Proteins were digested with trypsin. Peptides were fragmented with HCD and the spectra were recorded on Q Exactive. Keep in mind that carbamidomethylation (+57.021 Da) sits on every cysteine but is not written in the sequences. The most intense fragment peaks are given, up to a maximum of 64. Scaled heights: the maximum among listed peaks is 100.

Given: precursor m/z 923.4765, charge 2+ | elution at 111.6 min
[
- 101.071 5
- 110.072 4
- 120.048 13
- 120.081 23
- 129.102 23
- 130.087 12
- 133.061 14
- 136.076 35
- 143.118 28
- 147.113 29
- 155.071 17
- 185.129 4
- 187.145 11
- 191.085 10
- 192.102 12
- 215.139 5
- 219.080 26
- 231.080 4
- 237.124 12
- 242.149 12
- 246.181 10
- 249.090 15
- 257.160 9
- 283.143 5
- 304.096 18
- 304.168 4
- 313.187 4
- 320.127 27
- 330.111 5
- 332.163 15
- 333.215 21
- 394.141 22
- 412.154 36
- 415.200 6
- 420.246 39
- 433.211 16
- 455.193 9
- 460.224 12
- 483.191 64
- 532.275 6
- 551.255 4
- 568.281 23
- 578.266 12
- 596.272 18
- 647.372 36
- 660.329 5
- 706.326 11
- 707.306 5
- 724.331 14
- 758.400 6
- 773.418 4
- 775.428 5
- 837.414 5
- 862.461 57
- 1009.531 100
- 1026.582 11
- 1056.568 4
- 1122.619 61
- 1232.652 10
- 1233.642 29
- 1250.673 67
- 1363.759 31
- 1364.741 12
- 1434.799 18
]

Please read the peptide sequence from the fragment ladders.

Precursor neutral mass is 1844.938 Da (m/z 923.4765, charge state 2+).

The y series is read from the C-terminus and starts from water plus a proton (19.018):
y1 147.113: +128.095 = K
y2 246.181: +99.068 = V
y3 333.215: +87.034 = S
y4 420.246: +87.031 = S
y? 647.372: +227.126 = tentatively A + R, or L/I + N, or Q + V, order unknown
y? 775.428: +128.056 = Q
y? 862.461: +87.033 = S
y? 1009.531: +147.070 = F
y? 1122.619: +113.088 = L/I
y? 1250.673: +128.054 = Q
y? 1363.759: +113.086 = L/I
y? 1434.799: +71.040 = A
Step from the final y ion to the whole peptide (MH+): 411.15 = residues left unassigned

b ladder, starting at 1.007 for a proton, read from the N-terminus:
b? 412.154: +411.147 = residues left unassigned
b? 483.191: +71.037 = A
b? 596.272: +113.081 = L/I
b? 724.331: +128.059 = Q
b? 837.414: +113.083 = L/I

Sequence with mass gaps: <gap 411.147>ALQLFSQ<gap 227.126>SSVK. Each L may be isoleucine.

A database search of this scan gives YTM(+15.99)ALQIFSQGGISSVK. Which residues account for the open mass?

411.147: YTM(+15.99), 411.146 by calculation
227.126: GGI, 227.127 by calculation
Total: 1844.934 Da calculated, 1844.938 Da from the precursor.

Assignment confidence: very strong
Ion assignments: 101.071: immonium Q, 120.081: immonium F, 129.102: y1-H2O, 130.087: y1-NH3, 136.076: immonium Y, 147.113: y1, 185.129: internal-AL, 191.085: internal-M(+15.99)A-CO, 219.080: internal-M(+15.99)A, 231.080: internal-TM(+15.99)-H2O, 237.124: a2, 242.149: internal-LQ, 246.181: y2, 249.090: internal-TM(+15.99), 313.187: internal-ALQ, 320.127: internal-TM(+15.99)A, 332.163: internal-M(+15.99)AL, 333.215: y3, 394.141: b3-H2O, 412.154: b3, 420.246: y4, 433.211: internal-TM(+15.99)AL, 455.193: a4, 460.224: internal-M(+15.99)ALQ, 483.191: b4, 532.275: b5-CH4SO, 568.281: a5, 578.266: b5-H2O, 596.272: b5, 647.372: y7, 706.326: b6-H2O, 707.306: b6-NH3, 724.331: b6, 758.400: y8-NH3, 773.418: b7-CH4SO, 775.428: y8, 837.414: b7, 862.461: y9, 1009.531: y10, 1122.619: y11, 1232.652: y12-H2O, 1233.642: y12-NH3, 1250.673: y12, 1363.759: y13, 1434.799: y14